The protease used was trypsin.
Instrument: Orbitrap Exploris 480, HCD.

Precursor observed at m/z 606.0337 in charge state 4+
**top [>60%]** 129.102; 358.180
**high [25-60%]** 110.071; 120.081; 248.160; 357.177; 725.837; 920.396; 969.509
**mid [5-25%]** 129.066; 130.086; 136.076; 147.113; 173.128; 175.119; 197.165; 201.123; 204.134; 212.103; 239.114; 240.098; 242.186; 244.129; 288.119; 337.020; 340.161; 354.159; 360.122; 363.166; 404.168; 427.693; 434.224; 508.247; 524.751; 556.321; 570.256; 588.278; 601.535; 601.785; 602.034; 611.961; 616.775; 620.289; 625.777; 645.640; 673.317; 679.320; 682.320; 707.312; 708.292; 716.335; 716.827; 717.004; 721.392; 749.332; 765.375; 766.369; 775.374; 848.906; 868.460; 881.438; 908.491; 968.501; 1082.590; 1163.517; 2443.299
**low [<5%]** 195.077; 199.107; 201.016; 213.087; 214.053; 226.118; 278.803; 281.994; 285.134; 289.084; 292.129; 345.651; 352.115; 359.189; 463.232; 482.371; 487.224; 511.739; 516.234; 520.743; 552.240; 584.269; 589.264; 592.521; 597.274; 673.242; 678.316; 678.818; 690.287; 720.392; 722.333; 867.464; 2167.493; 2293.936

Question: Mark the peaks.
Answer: y1+ 147.113, y2+ 248.160, y4+ 434.224, y6+ 620.289, y7+ 749.332, y9+ 920.396, y10++ 524.751, y11+ 1163.517, y12++ 625.777, y13++ 682.320, y14++ 725.837, y15++ 775.374, y16++ 848.906, y17+++ 611.961, y18+++ 645.640, y19+++ 679.320, y20+++ 722.333, b6++ 363.166, y1-H2O+ 129.102, y1-NH3+ 130.086, y3-H2O+ 359.189, y10-NH3++ 516.234, y12-H2O++ 616.775, y13-H2O++ 673.317, y14-H2O++ 716.827, y15-H2O++ 766.369, b2-H2O+ 239.114, b2-NH3+ 240.098, b5-H2O+ 570.256, b6-H2O+ 707.312, b6-NH3+ 708.292, b6-H2O++ 354.159, b7-H2O++ 427.693, b9-H2O++ 520.743, b12-H2O++ 678.316, precursor-H2O++++ 601.535, precursor-NH3++++ 601.785, internal SL-CO 173.128, internal SL 201.123, internal DK 244.129, internal HF 285.134, internal GET 288.119, internal TTH 340.161, imm H 110.071, imm F 120.081, precursor-NH3++++ isotope 602.034, b12-H2O++ isotope 678.818

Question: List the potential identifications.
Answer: QQETTHFVSLSDKGNEGEGETK
Probability correct: 0.99
Other contenders: -